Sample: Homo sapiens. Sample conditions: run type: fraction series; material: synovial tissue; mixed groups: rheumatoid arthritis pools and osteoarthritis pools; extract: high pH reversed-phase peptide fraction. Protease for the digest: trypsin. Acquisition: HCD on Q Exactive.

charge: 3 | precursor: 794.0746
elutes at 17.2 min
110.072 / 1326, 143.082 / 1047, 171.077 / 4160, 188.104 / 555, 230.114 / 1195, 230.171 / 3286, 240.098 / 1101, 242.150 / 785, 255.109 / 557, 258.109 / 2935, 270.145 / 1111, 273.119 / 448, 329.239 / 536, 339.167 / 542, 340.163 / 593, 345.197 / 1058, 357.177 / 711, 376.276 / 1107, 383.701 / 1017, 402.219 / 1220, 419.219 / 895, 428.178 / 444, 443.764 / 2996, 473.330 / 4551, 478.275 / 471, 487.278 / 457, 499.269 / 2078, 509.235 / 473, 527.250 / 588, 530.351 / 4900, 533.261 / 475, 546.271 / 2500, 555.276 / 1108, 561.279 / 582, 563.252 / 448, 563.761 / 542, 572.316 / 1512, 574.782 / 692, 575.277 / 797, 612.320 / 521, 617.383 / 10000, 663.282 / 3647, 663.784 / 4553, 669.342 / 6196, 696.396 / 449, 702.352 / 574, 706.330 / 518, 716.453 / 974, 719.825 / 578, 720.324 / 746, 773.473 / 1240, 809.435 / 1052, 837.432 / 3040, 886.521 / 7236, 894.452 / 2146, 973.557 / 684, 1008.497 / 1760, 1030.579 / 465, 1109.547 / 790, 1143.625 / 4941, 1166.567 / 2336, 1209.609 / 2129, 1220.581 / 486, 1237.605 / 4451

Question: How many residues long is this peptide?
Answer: Residue count: 22.

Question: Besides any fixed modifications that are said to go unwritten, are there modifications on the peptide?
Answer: Yes, it bears a TMT 6/10/11-plex tag on the N-terminus, oxidation on P4, oxidation on P13, oxidation on P16 and a TMT 6/10/11-plex tag on K22.

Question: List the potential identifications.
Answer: (tmt)-DGPP(ox)GPAGNTGAP(ox)GSP(ox)GVSGPK(tmt) (90%)

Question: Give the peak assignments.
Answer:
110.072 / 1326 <none>, 143.082 / 1047 <int. P(ox)G-CO>, 171.077 / 4160 <int. P(ox)G>, 188.104 / 555 <none>, 230.114 / 1195 <int. TGA>, 230.171 / 3286 <tag ion>, 240.098 / 1101 <int. P(ox)GS-H2O>, 242.150 / 785 <none>, 255.109 / 557 <int. GNT-H2O>, 258.109 / 2935 <int. P(ox)GS>, 270.145 / 1111 <int. P(ox)GV>, 273.119 / 448 <int. GNT>, 329.239 / 536 <none>, 339.167 / 542 <int. P(ox)GPA>, 340.163 / 593 <int. PAGN>, 345.197 / 1058 <b1>, 357.177 / 711 <int. SP(ox)GV>, 376.276 / 1107 <y1>, 383.701 / 1017 <none>, 402.219 / 1220 <b2>, 419.219 / 895 <none>, 428.178 / 444 <int. P(ox)GSP(ox)G>, 443.764 / 2996 <y7²⁺>, 473.330 / 4551 <y2>, 478.275 / 471 <y8-H2O²⁺>, 487.278 / 457 <y8²⁺>, 499.269 / 2078 <b3>, 509.235 / 473 <none>, 527.250 / 588 <int. P(ox)GSP(ox)GV>, 530.351 / 4900 <y3>, 533.261 / 475 <none>, 546.271 / 2500 <none>, 555.276 / 1108 <none>, 561.279 / 582 <none>, 563.252 / 448 <none>, 563.761 / 542 <none>, 572.316 / 1512 <y10²⁺>, 574.782 / 692 <none>, 575.277 / 797 <none>, 612.320 / 521 <b4>, 617.383 / 10000 <y4>, 663.282 / 3647 <none>, 663.784 / 4553 <none>, 669.342 / 6196 <b5>, 696.396 / 449 <none>, 702.352 / 574 <none>, 706.330 / 518 <none>, 716.453 / 974 <y5>, 719.825 / 578 <none>, 720.324 / 746 <none>, 773.473 / 1240 <y6>, 809.435 / 1052 <a7>, 837.432 / 3040 <b7>, 886.521 / 7236 <y7>, 894.452 / 2146 <b8>, 973.557 / 684 <y8>, 1008.497 / 1760 <b9>, 1030.579 / 465 <y9>, 1109.547 / 790 <b10>, 1143.625 / 4941 <y10>, 1166.567 / 2336 <b11>, 1209.609 / 2129 <a12>, 1220.581 / 486 <b12-NH3>, 1237.605 / 4451 <b12>

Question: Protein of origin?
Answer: Collagen alpha-1(III) chain (COL3A1, P02461), residues 902 to 923.

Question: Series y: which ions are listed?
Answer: y1, y2, y3, y4, y5, y6, y7, y8, y9 and y10.

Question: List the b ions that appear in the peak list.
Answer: b1, b2, b3, b4, b5, b7, b8, b9, b10, b11 and b12.

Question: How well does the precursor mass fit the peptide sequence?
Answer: Calculated m/z 794.0763 implies an error of -2.2 ppm.